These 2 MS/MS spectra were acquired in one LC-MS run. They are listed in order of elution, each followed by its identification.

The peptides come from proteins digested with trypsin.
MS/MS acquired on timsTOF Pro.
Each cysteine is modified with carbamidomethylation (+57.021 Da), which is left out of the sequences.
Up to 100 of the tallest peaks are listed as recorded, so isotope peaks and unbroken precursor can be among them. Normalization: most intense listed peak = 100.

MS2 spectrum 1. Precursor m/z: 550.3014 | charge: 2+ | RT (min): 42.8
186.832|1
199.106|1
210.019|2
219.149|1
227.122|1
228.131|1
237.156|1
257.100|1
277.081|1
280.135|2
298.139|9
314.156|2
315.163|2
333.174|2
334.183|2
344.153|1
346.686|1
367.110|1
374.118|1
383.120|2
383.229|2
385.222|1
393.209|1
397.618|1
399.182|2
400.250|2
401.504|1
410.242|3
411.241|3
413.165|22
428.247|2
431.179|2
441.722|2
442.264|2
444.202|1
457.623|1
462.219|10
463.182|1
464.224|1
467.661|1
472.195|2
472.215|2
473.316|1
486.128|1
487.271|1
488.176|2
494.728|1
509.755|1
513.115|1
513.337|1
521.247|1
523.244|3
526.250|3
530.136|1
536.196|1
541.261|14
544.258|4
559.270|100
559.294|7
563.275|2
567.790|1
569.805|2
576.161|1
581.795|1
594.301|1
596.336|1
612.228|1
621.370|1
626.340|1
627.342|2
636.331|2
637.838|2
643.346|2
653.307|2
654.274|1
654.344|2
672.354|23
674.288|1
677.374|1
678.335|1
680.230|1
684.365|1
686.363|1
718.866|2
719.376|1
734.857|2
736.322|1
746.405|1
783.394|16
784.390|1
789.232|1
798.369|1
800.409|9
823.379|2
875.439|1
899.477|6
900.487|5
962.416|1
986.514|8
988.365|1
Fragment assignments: y3 +ADK 333.174; y4 +E 462.219; y5 +P 559.270; y5^2 280.135; y6 +I 672.354; y7 +Q 800.409; y8 +V 899.477; y9 +S 986.514; b4 428.247; y3-18 315.163; y4-18 444.202; y5-18 541.261; y6-18 654.344; y7-17 783.394; y8-17^2 441.722; b4-18 410.242; a4 400.250; internal VQ 228.131; internal PEA 298.139; internal PEAD 413.165; y8 13C 900.487
ID: ISVQIPEADK (99%)

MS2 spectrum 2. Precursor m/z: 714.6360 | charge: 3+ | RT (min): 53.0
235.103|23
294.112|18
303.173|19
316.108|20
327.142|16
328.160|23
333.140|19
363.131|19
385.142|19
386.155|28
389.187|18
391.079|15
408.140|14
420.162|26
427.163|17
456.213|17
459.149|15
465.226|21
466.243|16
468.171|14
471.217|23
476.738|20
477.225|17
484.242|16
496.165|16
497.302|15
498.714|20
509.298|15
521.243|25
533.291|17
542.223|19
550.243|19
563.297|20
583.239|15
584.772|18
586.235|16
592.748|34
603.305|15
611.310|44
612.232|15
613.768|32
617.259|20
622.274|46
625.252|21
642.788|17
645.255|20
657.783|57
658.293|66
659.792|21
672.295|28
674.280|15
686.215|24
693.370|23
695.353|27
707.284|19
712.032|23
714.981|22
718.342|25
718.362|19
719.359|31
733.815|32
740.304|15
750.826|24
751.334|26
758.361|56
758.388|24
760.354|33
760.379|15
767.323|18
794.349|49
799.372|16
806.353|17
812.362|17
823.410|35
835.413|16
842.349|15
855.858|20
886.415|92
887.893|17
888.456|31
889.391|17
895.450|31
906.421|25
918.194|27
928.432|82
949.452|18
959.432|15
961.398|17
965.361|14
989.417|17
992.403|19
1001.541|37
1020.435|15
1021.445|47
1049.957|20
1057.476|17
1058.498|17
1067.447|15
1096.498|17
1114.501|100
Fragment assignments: y3 +GAR 303.173; y4 +Y 466.243; y5 +H 603.305; y8 +PNN 928.432; y9 +E 1057.476; y10 +G 1114.501; y11^2 +E 622.274; y12^2 +A 657.783; y13^2 +W 750.826; y14^2 +S 794.349; y8-17^2 456.213; y10-18 1096.498; y11-17^2 613.768; y17-17^2 989.417; a2 235.103; internal DYE 408.140; y13^2 13C 751.334
ID: FDYESWAEGEPNNHYGAR (99%)